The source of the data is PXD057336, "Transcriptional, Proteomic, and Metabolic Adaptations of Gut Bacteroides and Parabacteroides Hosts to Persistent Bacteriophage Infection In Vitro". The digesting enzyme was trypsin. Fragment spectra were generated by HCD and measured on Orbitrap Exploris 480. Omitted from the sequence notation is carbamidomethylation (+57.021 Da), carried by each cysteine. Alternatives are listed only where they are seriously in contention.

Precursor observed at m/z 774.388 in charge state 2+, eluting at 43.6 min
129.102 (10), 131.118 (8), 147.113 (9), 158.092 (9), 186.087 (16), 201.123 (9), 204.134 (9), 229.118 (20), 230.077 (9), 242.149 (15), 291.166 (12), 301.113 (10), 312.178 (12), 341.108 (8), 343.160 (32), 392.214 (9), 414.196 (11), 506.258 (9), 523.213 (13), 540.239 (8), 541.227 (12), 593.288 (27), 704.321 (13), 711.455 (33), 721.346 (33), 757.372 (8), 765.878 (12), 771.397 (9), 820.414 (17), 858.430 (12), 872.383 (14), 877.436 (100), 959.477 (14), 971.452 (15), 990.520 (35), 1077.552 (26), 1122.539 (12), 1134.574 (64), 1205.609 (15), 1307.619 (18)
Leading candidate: IDNAGSLGVQSNTSGK - 0.99
Molecular formula: C62H106N20O26 | Precursor neutral mass: 1546.761 Da | Residues the ladder does not order: I1-D2
Peak assignments: y1-H2O = 129.102; y1 = 147.113; NA-CO internal = 158.092; NA internal = 186.087; a2 = 201.123; y2 = 204.134; b2 = 229.118; DN internal = 230.077; y3 = 291.166; DNA internal = 301.113; b3 = 343.160; y4 = 392.214; b4 = 414.196; y5 = 506.258; b6-H2O = 540.239; b6-NH3 = 541.227; y6 = 593.288; y7-NH3 = 704.321; y7 = 721.346; p-NH3++ = 765.878; y8 = 820.414; y9 = 877.436; y10 = 990.520; y11 = 1077.552; y12 = 1134.574; y13 = 1205.609